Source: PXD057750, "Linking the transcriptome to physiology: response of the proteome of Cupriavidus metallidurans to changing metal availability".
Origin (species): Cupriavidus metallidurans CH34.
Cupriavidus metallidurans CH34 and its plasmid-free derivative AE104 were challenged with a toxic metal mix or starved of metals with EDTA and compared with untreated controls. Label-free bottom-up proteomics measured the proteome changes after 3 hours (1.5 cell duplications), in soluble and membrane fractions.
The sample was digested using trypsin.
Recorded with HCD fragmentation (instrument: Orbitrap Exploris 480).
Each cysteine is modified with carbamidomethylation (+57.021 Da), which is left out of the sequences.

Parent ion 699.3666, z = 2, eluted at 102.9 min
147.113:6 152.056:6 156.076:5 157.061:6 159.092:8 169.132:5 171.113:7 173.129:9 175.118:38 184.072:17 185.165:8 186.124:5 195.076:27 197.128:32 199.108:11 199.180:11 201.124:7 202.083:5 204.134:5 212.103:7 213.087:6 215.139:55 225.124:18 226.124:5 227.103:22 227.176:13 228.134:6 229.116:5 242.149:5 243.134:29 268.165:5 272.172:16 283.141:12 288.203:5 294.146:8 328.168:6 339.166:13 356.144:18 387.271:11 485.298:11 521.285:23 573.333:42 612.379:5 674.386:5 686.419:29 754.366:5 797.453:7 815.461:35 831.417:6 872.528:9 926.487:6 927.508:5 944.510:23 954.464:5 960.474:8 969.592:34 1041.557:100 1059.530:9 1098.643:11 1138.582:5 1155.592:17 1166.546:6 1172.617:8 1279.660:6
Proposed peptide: ELNPEELGEVLR (confidence 99%)
Elemental formula: C60H100N16O22; Theoretical neutral mass: 1396.7198 Da; Intensity explained: 60%; Cleavages seen: 9 of 11; Protein's organism: Cupriavidus metallidurans; Order taken from the database: E1-L2, G8-E9
Assignments: y9+ = 1041.557; a2+ = 215.139; y5+ = 573.333; y1+ = 175.118; y7+ = 815.461; b2+ = 243.134; y6+ = 686.419; y9++ = 521.285; y8+ = 944.510; internal PE = 227.103; internal PEE = 356.144; b2-H2O+ = 225.124; y10+ = 1155.592; b3-H2O+ = 339.166; internal PE-CO = 199.108; y3+ = 387.271; internal EV-CO = 201.124; internal NP = 212.103; internal LG = 171.113; y7-H2O+ = 797.453; y8-H2O+ = 926.487; internal LN = 228.134; internal EV = 229.116; y10-NH3+ = 1138.582; y2+ = 288.203